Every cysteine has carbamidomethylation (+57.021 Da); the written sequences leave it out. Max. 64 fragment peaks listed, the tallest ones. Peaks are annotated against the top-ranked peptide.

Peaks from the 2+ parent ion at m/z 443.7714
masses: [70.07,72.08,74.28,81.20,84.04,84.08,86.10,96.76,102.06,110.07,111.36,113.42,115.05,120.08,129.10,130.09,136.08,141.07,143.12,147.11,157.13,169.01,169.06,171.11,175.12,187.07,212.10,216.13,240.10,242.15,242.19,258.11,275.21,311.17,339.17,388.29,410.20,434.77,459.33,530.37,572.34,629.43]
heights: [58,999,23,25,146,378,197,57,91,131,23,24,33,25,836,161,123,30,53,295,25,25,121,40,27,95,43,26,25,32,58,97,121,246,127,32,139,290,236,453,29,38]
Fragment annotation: y1+ (147.11), y2+ (275.21), y3+ (388.29), y4+ (459.33), y5+ (530.37), y6+ (629.43), b2+ (187.07), b3+ (258.11), y1-H2O+ (129.10), y1-NH3+ (130.09), b2-H2O+ (169.06), b3-H2O+ (240.10), b4-H2O+ (339.17), b5-H2O+ (410.20), a1+ (102.06), precursor-H2O++ (434.77), internal AV-CO (143.12), internal AV (171.11), internal AVA (242.15), internal LK (242.19), imm. V (72.08), imm. E-H2O (84.04), imm. K-NH3 (84.08), imm. L/I (86.10)
Leading candidate: EGAVAALKK - 99%
Mods: none | Formula: C39H71N11O12 | Calculated mass: 885.5284 Da | Precursor mass error: -0.1 ppm | Bonds covered: 7 of 8 | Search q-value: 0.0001 | Protein match: RRM domain-containing protein (TRIADDRAFT_53742, B3RQ16) | Residues: 141-149

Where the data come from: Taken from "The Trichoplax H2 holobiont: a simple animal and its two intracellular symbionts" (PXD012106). Taxonomy: Trichoplax sp. H2. Sample details: material: whole animals. Proteins were digested with trypsin. Fragmentation was carried out by HCD, with Q Exactive as the instrument.